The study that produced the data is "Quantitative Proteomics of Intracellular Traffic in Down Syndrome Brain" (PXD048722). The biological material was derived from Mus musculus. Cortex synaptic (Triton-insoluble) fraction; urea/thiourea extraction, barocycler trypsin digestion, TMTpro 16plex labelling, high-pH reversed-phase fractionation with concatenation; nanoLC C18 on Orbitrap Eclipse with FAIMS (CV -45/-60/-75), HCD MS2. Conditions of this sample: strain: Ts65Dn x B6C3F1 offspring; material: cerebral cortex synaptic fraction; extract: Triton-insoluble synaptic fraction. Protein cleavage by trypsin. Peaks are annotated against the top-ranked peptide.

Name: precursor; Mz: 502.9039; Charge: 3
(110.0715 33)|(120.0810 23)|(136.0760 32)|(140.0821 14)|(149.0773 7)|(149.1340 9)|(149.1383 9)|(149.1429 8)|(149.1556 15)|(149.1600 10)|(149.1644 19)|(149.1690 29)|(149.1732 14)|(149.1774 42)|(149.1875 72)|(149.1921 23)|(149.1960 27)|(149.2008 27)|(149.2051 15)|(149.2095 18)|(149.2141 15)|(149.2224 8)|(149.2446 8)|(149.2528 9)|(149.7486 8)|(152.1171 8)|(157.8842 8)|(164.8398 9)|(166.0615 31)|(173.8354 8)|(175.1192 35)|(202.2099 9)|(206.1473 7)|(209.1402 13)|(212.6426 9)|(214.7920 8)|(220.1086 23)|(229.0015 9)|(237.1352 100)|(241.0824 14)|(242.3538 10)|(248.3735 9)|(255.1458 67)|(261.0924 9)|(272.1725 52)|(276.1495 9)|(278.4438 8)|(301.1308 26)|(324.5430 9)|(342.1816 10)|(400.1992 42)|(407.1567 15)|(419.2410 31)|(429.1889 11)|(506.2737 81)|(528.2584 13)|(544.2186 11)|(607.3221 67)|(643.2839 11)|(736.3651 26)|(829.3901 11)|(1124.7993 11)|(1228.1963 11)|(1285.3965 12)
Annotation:
- 175.1192: y1 +R
- 272.1725: y2 +P
- 419.2410: y3 +F
- 506.2737: y4 +S
- 607.3221: y5 +T
- 736.3651: y6 +E
- 237.1352: b2 +VH
- 400.1992: b3 +Y
- 528.2584: b4 +Q
- 643.2839: b5 +D
- 255.1458: y2-NH3
- 209.1402: a2
- 301.1308: internal-HY
- 407.1567: internal-YQD
- 429.1889: internal-HYQ
- 544.2186: internal-HYQD
- 110.0715: immonium H
- 120.0810: immonium F
- 136.0760: immonium Y
Sequence: VHYQDQETSFPR (99%)
Monoisotopic mass: 1505.6899 Da; Mass error: -0.0 ppm; Matched intensity: 51%; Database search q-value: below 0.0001; Protein: Diacylglycerol kinase iota (Dgki, D3YWQ0)